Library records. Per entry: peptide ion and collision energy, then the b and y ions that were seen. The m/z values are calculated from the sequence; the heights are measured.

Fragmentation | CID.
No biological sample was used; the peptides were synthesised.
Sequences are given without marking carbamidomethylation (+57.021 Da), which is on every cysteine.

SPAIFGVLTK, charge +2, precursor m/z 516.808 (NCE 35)
185.092	110	b2
248.160	80	y2
256.129	310	b3
332.705	20	y6 2+
361.245	120	y3
369.213	340	b4
389.247	20	y7 2+
424.766	50	y8 2+
460.313	50	y4
473.292	170	y9 2+
573.303	20	b6
664.403	999	y6
672.372	60	b7
777.487	240	y7
785.456	50	b8
848.524	270	y8
886.503	50	b9

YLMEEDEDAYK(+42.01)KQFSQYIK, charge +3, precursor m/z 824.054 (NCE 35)
277.155	40	b2
521.290	10	y8 2+
537.238	10	b4
638.351	20	y5
666.280	10	b5
687.874	20	y10 2+
723.393	20	y11 2+
780.906	10	y12 2+
781.307	20	b6
785.419	20	y6
845.428	30	y13 2+
902.941	90	y14 2+
913.478	10	y7
967.463	180	y15 2+
1024.451	20	b16 2+
1031.984	300	y16 2+
1097.504	999	y17 2+
1105.983	10	b17 2+
1154.046	30	y18 2+
1162.525	20	b18 2+

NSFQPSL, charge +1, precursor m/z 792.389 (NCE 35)
316.187	210	y3
349.151	450	b3
444.245	120	y4
477.209	999	b4
574.262	60	b5
591.314	60	y5
661.294	100	b6
678.346	30	y6

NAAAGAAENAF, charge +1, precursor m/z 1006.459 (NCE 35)
456.220	30	b6
527.257	40	b7
551.246	20	y5
622.283	20	y6
656.300	150	b8
679.305	80	y7
750.342	150	y8
770.343	160	b9
821.379	140	y9
841.380	999	b10
892.416	20	y10

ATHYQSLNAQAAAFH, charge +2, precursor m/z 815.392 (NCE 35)
303.145	80	y2
310.151	110	b3
374.182	110	y3
445.219	170	y4
473.214	140	b4
516.257	140	y5
557.767	20	b10 2+
593.286	50	b11 2+
601.273	220	b5
628.805	50	b12 2+
644.315	80	y6
660.820	30	y12 2+
664.323	70	b13 2+
688.305	100	b6
715.352	160	y7
729.350	999	y13 2+
737.857	30	b14 2+
779.873	50	y14 2+
801.389	120	b7
829.395	260	y8
915.432	130	b8
942.479	160	y9
986.469	150	b9
1029.511	509	y10
1114.528	190	b10
1157.570	220	y11
1185.565	150	b11
1256.602	220	b12
1320.633	320	y12
1327.639	240	b13
1457.692	40	y13
1474.707	320	b14

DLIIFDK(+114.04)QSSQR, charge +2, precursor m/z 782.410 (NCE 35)
229.118	90	b2
303.178	50	y2
342.202	430	b3
390.210	150	y3
424.223	30	y6 2+
455.286	170	b4
477.242	350	y4
481.736	30	y7 2+
555.270	230	y8 2+
587.809	30	b9 2+
602.355	110	b5
605.300	290	y5
611.812	689	y9 2+
668.354	310	y10 2+
717.382	80	b6
847.438	370	y6
959.520	70	b7
962.465	569	y7
1087.578	110	b8
1109.533	999	y8
1174.610	70	b9
1222.617	360	y9
1261.642	30	b10
1335.702	10	y10
1389.701	70	b11

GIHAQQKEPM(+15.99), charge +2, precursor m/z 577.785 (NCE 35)
263.106	711	y2
308.172	211	b3
379.209	192	b4
392.149	38	y3
492.732	999	y8 2+
495.262	346	b9 2+
507.267	211	b5
520.244	307	y4
549.274	538	y9 2+
635.326	135	b6
648.302	173	y5
763.421	154	b7
776.361	115	y6
847.398	365	y7
892.464	749	b8
989.516	38	b9

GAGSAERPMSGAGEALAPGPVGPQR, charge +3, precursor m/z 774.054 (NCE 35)
344.156	10	b5
400.230	10	y3
404.227	100	y8 2+
439.746	30	y9 2+
457.252	30	y4
496.288	20	y10 2+
556.320	10	y5
629.300	10	b7
653.373	40	y6
665.296	60	b15 2+
710.394	40	y7
721.838	190	b16 2+
726.353	10	b8
757.357	999	b17 2+
805.883	30	b18 2+
807.447	539	y8
834.394	40	b19 2+
878.484	80	y9
932.455	60	b21 2+
960.965	10	b22 2+
991.568	20	y10
1513.706	40	b17

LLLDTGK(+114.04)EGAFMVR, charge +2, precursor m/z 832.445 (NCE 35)
274.187	70	y2
340.259	40	b3
405.228	280	y3
455.286	120	b4
492.772	20	b8 2+
521.282	20	b9 2+
526.271	40	y8 2+
552.296	470	y4
554.782	50	y9 2+
556.334	60	b5
556.801	30	b10 2+
605.306	230	y10 2+
613.356	60	b6
623.333	160	y5
630.335	40	b11 2+
662.819	290	y11 2+
680.355	759	y6
695.855	40	b12 2+
719.361	999	y12 2+
745.390	50	b13 2+
775.903	909	y13 2+
809.397	749	y7
855.493	200	b7
984.536	260	b8
1041.557	80	b9
1051.535	210	y8
1108.557	529	y9
1112.595	220	b10
1209.604	509	y10
1259.663	170	b11
1324.631	310	y11
1390.703	90	b12
1437.715	100	y12
1489.772	170	b13

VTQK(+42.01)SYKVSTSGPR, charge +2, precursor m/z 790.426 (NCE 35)
272.172	20	y2
329.193	90	y3
416.225	150	y4
439.243	30	b7 2+
497.769	40	y9 2+
499.287	130	b4
517.273	120	y5
532.293	30	b9 2+
541.285	40	y10 2+
582.817	60	b10 2+
586.320	100	b5
604.305	959	y6
626.333	440	b11 2+
654.843	40	b12 2+
690.367	370	y12 2+
703.373	749	y7
740.891	639	y13 2+
749.383	280	b6
831.468	519	y8
877.478	90	b7
976.546	350	b8
994.532	470	y9
1063.578	100	b9
1081.564	999	y10
1164.626	20	b10
1251.658	310	b11
1308.679	20	b12
1379.728	80	y12

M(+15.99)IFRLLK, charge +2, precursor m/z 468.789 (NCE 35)
147.113	160	y1
260.197	80	y2
261.127	60	b2
282.652	120	b4 2+
339.194	160	b5 2+
373.281	80	y3
395.736	50	b6 2+
408.195	50	b3
529.382	100	y4
564.296	140	b4
676.450	579	y5
677.380	569	b5
789.535	60	y6
790.464	999	b6

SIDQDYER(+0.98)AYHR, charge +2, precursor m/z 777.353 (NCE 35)
312.178	280	y2
316.150	40	b3
444.209	30	b4
475.241	500	y3
498.238	40	y7 2+
546.278	999	y4
555.752	30	y8 2+
559.236	220	b5
619.781	400	y9 2+
677.295	709	y10 2+
690.297	10	b11 2+
703.363	280	y5
722.299	100	b6
733.837	60	y11 2+
832.406	230	y6
851.342	140	b7
995.469	410	y7
1008.427	30	b8
1079.464	60	b9
1110.496	220	y8
1238.555	40	y9
1242.527	40	b10
1353.582	70	y10
1379.586	150	b11